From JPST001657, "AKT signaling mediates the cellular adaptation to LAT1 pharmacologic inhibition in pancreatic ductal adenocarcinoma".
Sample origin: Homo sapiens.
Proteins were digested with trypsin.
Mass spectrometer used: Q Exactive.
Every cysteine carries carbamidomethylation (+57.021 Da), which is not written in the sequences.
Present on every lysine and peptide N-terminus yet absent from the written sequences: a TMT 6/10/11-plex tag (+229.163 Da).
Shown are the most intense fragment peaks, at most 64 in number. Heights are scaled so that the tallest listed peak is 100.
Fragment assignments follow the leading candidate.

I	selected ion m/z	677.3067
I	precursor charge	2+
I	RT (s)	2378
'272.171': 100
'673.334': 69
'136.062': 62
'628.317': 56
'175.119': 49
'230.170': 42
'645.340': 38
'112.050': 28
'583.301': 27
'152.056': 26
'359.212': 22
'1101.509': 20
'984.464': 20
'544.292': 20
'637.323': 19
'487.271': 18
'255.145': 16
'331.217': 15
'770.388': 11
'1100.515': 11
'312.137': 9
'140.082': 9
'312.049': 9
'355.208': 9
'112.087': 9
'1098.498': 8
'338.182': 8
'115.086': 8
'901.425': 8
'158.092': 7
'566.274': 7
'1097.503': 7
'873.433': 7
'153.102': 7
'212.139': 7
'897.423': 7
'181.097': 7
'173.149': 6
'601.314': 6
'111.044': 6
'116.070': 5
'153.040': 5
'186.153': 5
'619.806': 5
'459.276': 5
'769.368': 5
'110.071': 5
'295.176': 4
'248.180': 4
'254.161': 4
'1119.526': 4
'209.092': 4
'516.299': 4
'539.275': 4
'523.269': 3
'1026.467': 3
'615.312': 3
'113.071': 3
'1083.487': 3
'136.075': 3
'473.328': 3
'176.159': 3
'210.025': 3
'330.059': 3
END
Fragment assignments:
- y1 +R, 175.12
- y2 +P, 272.17
- b1 +E, 359.21
- b2 +Q, 487.27
- b3 +G, 544.29
- b4 +E, 673.33
- b5 +P, 770.39
- b6 +M, 901.43
- y1-NH3, 158.09
- y2-H2O, 254.16
- y2-NH3, 255.15
- y3-H3PO4, 355.21
- y5-H3PO4, 583.30
- y7-H3PO4, 769.37
- y8-H3PO4, 897.42
- b7-H3PO4, 984.46
- a1, 331.22
- a2, 459.28
- a3, 516.30
- a4, 645.34
- a6, 873.43
- precursor-H3PO4++, 628.32
- immonium R-NH3, 112.09
- cleaved tag, 230.17
Proposed peptide: EQGEPMT(ph)PR
Posterior probability: 99%
Alternative assignments: none in contention
PTMs: phosphorylation on T7
Explained intensity: 62%
Bonds covered: 8 of 8
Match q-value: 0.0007
Protein: Pre-mRNA-splicing factor ATP-dependent RNA helicase PRP16 (DHX38, Q92620)
Precursor neutral mass: 1352.599 Da
Residues whose order the peaks leave open: none